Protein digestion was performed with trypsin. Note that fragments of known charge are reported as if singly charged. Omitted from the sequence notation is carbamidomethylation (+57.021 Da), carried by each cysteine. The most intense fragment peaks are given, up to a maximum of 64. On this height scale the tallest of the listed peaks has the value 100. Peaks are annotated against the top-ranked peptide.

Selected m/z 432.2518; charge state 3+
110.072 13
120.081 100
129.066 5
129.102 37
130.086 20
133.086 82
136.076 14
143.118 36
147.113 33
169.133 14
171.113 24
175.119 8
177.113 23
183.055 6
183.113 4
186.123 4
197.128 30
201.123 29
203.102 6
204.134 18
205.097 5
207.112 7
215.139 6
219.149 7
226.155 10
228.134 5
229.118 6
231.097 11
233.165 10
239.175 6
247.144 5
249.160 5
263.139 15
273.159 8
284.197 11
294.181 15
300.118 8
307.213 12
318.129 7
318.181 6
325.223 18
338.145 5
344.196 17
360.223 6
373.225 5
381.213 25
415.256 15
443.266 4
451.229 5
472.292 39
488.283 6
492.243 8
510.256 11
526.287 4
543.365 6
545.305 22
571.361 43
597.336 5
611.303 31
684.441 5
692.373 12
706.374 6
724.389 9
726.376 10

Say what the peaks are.
147.11 [y1 +K], 294.18 [y2 +F], 381.21 [y3 +S], 510.26 [y4 +E], 611.30 [y5 +T], 724.39 [y6 +L], 226.16 [b2 +KP], 325.22 [b3 +V], 472.29 [b4 +F], 571.36 [b5 +V], 684.44 [b6 +L], 129.10 [y1-H2O], 130.09 [y1-NH3], 492.24 [y4-H2O], 706.37 [y6-H2O], 307.21 [b3-H2O], 228.13 [b4-NH3^2], 543.37 [a5], 169.13 [int. PV-CO], 197.13 [int. PV], 203.10 [int. TE-CO], 215.14 [int. LT], 219.15 [int. VF-CO], 231.10 [int. TE], 247.14 [int. VF], 300.12 [int. TES-H2O], 318.13 [int. TES], 344.20 [int. PVF], 443.27 [int. PVFV], 120.08 [immonium F]

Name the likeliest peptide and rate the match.
KPVFVLTESFK
P(correct): 99%
Also possible: nothing close

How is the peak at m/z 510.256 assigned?
Peak at m/z 510.256, assigned y4: the last 4 residues (ESFK), charge 1+.

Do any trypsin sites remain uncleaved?
No missed sites.